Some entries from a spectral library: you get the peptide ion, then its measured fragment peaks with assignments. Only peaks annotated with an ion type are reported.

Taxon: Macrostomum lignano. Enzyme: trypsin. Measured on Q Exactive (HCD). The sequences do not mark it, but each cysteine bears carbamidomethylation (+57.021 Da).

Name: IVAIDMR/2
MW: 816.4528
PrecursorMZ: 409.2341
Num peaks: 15
104.053 2 imm M
158.092 4 y1-17
175.119 15 y1
185.165 74 a2
213.160 19 b2
284.197 3 b3
289.133 6 y2-17
300.154 4 internal AID
306.159 100 y2
404.160 6 y3-17
421.187 7 y3
534.270 6 y4
588.284 3 y5-17
605.308 76 y5
704.376 20 y6
Posterior probability: 0.99